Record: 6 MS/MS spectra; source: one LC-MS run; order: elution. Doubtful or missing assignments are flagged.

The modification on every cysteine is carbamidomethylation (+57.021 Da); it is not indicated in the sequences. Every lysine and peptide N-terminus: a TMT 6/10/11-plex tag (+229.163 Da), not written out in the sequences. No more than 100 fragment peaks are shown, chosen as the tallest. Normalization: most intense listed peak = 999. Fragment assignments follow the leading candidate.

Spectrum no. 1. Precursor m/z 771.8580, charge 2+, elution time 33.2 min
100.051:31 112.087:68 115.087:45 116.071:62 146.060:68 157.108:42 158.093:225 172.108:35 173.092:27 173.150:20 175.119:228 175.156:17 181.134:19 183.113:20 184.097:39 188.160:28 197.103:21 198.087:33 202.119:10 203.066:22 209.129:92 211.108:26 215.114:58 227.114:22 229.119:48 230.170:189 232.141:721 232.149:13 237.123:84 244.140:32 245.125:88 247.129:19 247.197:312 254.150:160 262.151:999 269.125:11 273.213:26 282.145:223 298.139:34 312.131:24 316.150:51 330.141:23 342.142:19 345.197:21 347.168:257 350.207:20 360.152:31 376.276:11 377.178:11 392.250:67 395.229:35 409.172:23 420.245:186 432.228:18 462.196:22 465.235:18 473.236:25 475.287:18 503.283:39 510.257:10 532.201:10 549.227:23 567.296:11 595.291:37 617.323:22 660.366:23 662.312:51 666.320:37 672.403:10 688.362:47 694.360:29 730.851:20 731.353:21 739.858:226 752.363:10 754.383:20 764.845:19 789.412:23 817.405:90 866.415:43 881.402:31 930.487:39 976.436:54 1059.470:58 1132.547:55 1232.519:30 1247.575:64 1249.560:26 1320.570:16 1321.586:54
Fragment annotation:
175.12 y1
232.14 y2
347.17 y3
462.20 y4
549.23 y5
662.31 y6
976.44 y10
420.25 b1
752.36 b5
881.40 b6
157.11 y1-H2O
158.09 y1-NH3
215.11 y2-NH3
330.14 y3-NH3
532.20 y5-NH3
1059.47 y11-CH4SO
503.28 b2-CH4SO
617.32 b4-CH4SO
688.36 b5-CH4SO
817.41 b6-CH4SO
930.49 b7-CH4SO
1132.55 b9-CH4SO
1247.58 b10-CH4SO
392.25 a1
739.86 precursor-CH4SO(2+)
298.14 int. LSD-H2O
316.15 int. LSD
112.09 imm. R-NH3
230.17 whole tag
Candidate sequences:
#1 W(+3.99)M(+15.99)GGAELSDDGR (very likely, 90%)
Modifications: oxidation to kynurenine on W1 and oxidation on M2 | Monoisotopic mass: 1541.6983 Da | Cleavages seen: 9 of 11 | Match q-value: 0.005 | Neutral mass: 1541.701 Da

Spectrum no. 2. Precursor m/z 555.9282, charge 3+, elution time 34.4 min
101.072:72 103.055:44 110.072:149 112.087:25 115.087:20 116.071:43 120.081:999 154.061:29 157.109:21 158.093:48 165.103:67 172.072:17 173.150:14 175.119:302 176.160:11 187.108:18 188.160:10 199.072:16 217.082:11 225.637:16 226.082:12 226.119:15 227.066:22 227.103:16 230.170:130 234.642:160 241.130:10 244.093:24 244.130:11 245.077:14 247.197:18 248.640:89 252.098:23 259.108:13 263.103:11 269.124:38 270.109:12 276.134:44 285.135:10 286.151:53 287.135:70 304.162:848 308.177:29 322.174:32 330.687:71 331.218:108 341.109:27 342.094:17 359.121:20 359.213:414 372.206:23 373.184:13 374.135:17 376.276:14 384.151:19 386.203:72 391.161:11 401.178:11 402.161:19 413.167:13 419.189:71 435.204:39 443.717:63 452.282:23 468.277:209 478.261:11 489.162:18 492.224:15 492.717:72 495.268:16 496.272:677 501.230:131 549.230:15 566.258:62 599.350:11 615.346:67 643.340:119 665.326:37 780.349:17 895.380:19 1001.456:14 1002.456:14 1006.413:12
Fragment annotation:
175.12 y1
304.16 y2
419.19 y3
566.26 y4
665.33 y5
780.35 y6
895.38 y7
359.21 b1
496.27 b2
248.64 b2(2+)
643.34 b3
322.17 b3(2+)
386.20 b4(2+)
443.72 b5(2+)
1001.46 b6
501.23 b6(2+)
157.11 y1-H2O
158.09 y1-NH3
286.15 y2-H2O
287.14 y2-NH3
401.18 y3-H2O
402.16 y3-NH3
549.23 y4-NH3
1006.41 y8-NH3
478.26 b2-H2O
435.20 b5-NH3(2+)
492.22 b6-H2O(2+)
492.72 b6-NH3(2+)
331.22 a1
468.28 a2
615.35 a3
217.08 int. N(+0.98)E-CO
227.07 int. N(+0.98)E-H2O
244.09 int. QD
245.08 int. N(+0.98)E
263.10 int. FN(+0.98)
276.13 int. FQ
285.14 int. HF
359.12 int. QDD
391.16 int. FQD
101.07 imm. Q
110.07 imm. H
112.09 imm. R-NH3
120.08 imm. F
230.17 whole tag
1002.46 b6 13C
Candidate sequences:
#1 EHFQDDVFN(+0.98)ER (near certain, 99%)
Modifications: deamidation on N9 | Monoisotopic mass: 1664.7634 Da | Cleavages seen: 10 of 10 | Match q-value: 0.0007 | Neutral mass: 1664.763 Da

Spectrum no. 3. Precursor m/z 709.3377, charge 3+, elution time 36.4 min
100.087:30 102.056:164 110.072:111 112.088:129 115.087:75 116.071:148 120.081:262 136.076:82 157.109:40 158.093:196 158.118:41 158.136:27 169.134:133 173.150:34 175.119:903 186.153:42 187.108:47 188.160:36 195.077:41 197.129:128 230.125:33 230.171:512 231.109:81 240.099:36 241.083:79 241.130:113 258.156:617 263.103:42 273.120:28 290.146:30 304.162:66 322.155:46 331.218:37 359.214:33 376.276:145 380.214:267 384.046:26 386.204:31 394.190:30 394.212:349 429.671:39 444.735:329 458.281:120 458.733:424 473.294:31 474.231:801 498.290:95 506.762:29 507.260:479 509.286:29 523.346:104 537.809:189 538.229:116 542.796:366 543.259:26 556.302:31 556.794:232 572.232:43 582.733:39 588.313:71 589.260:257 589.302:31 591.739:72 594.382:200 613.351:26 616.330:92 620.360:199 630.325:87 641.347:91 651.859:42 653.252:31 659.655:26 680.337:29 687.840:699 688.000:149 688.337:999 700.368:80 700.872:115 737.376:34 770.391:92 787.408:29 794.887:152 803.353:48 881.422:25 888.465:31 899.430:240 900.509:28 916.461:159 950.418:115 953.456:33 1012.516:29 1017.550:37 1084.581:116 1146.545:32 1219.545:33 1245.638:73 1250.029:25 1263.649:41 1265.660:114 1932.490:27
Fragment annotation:
175.12 y1
322.16 y2
538.23 y4
653.25 y5
359.21 b1
787.41 b4
394.21 b4(2+)
916.46 b5
458.73 b5(2+)
507.26 b6(2+)
556.79 b7(2+)
630.33 b8(2+)
687.84 b9(2+)
737.38 b10(2+)
794.89 b11(2+)
157.11 y1-H2O
158.09 y1-NH3
258.16 y2-CH4SO
474.23 y4-CH4SO
589.26 y5-CH4SO
803.35 y7-CH4SO
950.42 y8-CH4SO
1146.55 y10-CH4SO
498.29 b2-NH3
641.35 b3-NH3
770.39 b4-NH3
899.43 b5-NH3
331.22 a1
888.47 a5
688.00 precursor-CH4SO(3+)
102.06 imm. E
112.09 imm. R-NH3
120.08 imm. F
230.17 whole tag
688.34 b9(2+) 13C
Candidate sequences:
#1 ERE(+14.02)EEPVFDVDSEM(+15.99)R (very likely, 85%)
#2 EREE(+14.02)EPVFDVDSEM(+15.99)R (long shot, 5%)
Modifications: methylation on E3 and oxidation on M14 | Monoisotopic mass: 2124.9837 Da | Cleavages seen: 11 of 14 | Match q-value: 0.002 | Neutral mass: 2124.991 Da

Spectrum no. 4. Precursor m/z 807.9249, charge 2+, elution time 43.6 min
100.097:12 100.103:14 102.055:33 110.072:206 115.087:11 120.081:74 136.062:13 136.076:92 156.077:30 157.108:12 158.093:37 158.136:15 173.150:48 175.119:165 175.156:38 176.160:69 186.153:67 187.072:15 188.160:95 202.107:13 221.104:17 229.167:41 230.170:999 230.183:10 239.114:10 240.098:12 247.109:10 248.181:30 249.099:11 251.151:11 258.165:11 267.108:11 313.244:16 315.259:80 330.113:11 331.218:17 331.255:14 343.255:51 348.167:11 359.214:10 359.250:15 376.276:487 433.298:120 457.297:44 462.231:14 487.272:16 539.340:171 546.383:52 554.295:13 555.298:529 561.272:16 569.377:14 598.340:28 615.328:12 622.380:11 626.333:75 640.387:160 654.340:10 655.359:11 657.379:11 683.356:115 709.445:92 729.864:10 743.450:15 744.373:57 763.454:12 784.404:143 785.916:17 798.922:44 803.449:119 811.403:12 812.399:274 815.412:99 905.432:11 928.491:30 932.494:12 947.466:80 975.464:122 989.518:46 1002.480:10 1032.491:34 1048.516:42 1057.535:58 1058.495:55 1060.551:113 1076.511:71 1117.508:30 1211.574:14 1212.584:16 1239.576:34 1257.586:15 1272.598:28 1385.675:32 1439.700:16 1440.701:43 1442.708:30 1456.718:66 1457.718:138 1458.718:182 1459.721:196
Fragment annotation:
376.28 y1
539.34 y2
640.39 y3
803.45 y4
932.49 y5
989.52 y6
1060.55 y7
1272.60 y9
343.26 b1
555.30 b3
626.33 b4
683.36 b5
812.40 b6
975.46 b7
1076.51 b8
1239.58 b9
359.25 y1-NH3
622.38 y3-H2O
1058.50 b8-H2O
315.26 a1
598.34 a4
655.36 a5
784.40 a6
947.47 a7
1048.52 a8
1211.57 a9
798.92 precursor-H2O(2+)
102.06 imm. E
136.08 imm. Y
230.17 whole tag
1212.58 a9 13C
Candidate sequences:
#1 LD(-18.01)DAGEYTYK (toss-up, 45%)
#2 LDD(-18.01)AGEYTYK (toss-up, 45%)
Neutral mass: 1613.835 Da

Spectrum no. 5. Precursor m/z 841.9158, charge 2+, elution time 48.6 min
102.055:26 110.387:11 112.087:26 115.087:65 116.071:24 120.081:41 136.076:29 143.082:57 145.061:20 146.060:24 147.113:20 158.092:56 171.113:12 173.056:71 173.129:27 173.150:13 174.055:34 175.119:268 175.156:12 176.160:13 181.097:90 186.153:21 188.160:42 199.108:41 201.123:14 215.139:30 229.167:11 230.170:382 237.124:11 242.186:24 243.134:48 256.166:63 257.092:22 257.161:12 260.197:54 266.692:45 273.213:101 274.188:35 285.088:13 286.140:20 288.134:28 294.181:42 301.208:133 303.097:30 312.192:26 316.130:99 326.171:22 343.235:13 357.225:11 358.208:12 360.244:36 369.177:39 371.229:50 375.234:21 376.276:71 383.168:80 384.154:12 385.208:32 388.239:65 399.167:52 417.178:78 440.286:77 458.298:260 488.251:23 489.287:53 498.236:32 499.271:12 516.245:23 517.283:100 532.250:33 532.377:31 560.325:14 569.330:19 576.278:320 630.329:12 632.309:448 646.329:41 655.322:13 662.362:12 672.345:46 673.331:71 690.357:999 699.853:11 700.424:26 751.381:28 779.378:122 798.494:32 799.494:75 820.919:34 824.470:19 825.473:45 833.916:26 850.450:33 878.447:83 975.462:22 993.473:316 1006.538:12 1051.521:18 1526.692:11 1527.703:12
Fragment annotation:
175.12 y1
274.19 y2
375.23 y3
690.36 y5
1051.52 y8
301.21 b1
388.24 b2
517.28 b3
632.31 b4
779.38 b5
878.45 b6
993.47 b7
158.09 y1-NH3
257.16 y2-NH3
357.23 y3-H2O
358.21 y3-NH3
576.28 y4-NH3
672.35 y5-H2O
673.33 y5-NH3
499.27 b3-H2O
975.46 b7-H2O
273.21 a1
360.24 a2
489.29 a3
751.38 a5
850.45 a6
173.13 int. TV-CO
201.12 int. TV
288.13 int. PW(+31.99)-CO
316.13 int. PW(+31.99)
399.17 int. PW(+31.99)T-H2O
417.18 int. PW(+31.99)T
516.25 int. PW(+31.99)TV
102.06 imm. E
112.09 imm. R-NH3
120.08 imm. F
230.17 whole tag
Candidate sequences:
#1 ASEDFVDPW(+31.99)TVR (very likely, 90%)
Modifications: dioxidation on W9 | Monoisotopic mass: 1681.8151 Da | Cleavages seen: 10 of 11 | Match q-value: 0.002 | Neutral mass: 1681.817 Da

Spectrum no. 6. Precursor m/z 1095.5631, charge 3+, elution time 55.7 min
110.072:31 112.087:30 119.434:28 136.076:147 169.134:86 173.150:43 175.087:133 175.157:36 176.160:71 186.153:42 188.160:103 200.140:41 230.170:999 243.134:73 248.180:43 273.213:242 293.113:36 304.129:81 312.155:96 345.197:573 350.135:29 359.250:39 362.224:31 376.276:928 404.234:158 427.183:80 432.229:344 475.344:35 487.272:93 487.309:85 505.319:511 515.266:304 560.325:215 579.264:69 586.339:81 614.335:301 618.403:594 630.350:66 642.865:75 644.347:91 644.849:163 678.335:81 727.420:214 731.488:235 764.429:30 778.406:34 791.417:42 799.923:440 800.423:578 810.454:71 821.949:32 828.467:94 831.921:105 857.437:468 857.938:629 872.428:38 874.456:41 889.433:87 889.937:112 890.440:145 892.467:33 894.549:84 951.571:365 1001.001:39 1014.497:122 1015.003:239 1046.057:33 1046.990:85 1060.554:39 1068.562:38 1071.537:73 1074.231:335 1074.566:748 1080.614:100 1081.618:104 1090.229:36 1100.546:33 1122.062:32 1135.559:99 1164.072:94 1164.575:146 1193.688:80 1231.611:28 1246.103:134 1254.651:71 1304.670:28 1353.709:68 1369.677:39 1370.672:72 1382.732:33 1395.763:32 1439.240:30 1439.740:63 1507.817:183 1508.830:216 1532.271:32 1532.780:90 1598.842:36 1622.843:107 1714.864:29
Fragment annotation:
376.28 y1
505.32 y2
618.40 y3
731.49 y4
894.55 y5
951.57 y6
1080.61 y7
1193.69 y8
1507.82 y12
1622.84 y13
1353.71 y22(2+)
345.20 b1
432.23 b2
579.26 b3
678.34 b4
791.42 b5
892.47 b6
831.92 b12(2+)
889.43 b13(2+)
359.25 y1-NH3
487.31 y2-H2O
515.27 b3-CH4SO
614.34 b4-CH4SO
727.42 b5-CH4SO
828.47 b6-CH4SO
874.46 b6-H2O
1598.84 b12-CH4SO
404.23 a2
1074.23 precursor-CH4SO(3+)
312.16 int. PVD
350.14 int. EGY
427.18 int. PVDD
112.09 imm. R-NH3
136.08 imm. Y
230.17 whole tag
889.94 b13(2+) 13C
890.44 b13(2+) 13C2
1074.57 precursor-CH4SO(3+) 13C
1081.62 y7 13C
1508.83 y12 13C
Candidate sequences:
#1 DSM(+15.99)VLTW(+15.99)TRPVDDGGAEIEGYILEK (toss-up, 50%)
#2 DSM(+15.99)VLTWTRP(+15.99)VDDGGAEIEGYILEK (long shot, 20%)
Neutral mass: 3283.667 Da

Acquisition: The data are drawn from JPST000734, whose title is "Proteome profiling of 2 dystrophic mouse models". Origin (species): Mus musculus. Sample details: strain: C57BL/6 background; material: tibialis anterior muscle; health: mixed: healthy and Duchenne muscular dystrophy models; multiplexed genotypes: wild type, mdx, mdx52 (3 mice each); fraction: IEF fraction 15. Digest: trypsin. How were the spectra acquired? On Q Exactive, using HCD.